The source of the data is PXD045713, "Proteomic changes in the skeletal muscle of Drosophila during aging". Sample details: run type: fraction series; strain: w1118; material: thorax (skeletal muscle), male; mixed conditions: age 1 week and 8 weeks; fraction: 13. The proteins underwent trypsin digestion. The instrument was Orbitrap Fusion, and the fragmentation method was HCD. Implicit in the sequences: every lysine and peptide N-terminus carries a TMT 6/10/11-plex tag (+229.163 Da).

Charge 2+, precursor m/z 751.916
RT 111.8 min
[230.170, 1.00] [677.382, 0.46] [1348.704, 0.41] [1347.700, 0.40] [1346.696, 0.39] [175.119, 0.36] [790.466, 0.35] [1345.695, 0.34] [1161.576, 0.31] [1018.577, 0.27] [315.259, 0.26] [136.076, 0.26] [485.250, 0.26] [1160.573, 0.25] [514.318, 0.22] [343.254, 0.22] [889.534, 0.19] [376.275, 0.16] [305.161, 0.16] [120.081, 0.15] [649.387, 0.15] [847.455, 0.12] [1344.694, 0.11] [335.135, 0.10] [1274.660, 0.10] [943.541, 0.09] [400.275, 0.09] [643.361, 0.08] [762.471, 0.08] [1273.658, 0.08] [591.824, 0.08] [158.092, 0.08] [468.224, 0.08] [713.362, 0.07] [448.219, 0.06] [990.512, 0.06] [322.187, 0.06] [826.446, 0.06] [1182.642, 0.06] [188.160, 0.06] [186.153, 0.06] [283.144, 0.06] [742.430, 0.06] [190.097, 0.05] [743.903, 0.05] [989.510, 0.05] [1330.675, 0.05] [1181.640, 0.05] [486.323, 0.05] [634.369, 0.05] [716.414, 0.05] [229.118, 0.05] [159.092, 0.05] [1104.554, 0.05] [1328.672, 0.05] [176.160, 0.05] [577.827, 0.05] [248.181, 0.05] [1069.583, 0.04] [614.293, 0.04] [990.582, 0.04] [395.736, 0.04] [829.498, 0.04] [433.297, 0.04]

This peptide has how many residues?
10 residues long.

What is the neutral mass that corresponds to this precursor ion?
1501.817 Da, the result of (m/z minus 1.00728) times 2.

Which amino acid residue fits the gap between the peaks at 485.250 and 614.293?
A gap of 129.043 fits glutamate (E), residue mass 129.043.

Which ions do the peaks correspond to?
175.119,y1
322.187,y2
485.250,y3
614.293,y4
713.362,y5
826.446,y6
989.510,y7
1160.573,y9
343.254,b1
400.275,b2
514.318,b3
677.382,b4
790.466,b5
889.534,b6
1018.577,b7
1181.640,b8
158.092,y1-NH3
305.161,y2-NH3
468.224,y3-NH3
315.259,a1
486.323,a3
649.387,a4
762.471,a5
990.582,a7
229.118,VE internal
335.135,GNY internal
448.219,GNYI internal
120.081,immonium F
136.076,immonium Y
230.170,whole tag
990.512,y7 isotope
1161.576,y9 isotope
1182.642,b8 isotope

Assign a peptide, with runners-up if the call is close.
IGNYIVEYFR
Conf.: 99%

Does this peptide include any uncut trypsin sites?
None were missed.

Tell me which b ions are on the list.
b1, b2, b3, b4, b5, b6, b7 and b8.

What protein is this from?
Myomesin and myosin binding protein (MnM, Q9VZT8), residues 358 to 367.

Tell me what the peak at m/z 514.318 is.
The annotation at m/z 514.318 is b3, which stands for the first 3 residues (IGN), charge 1+.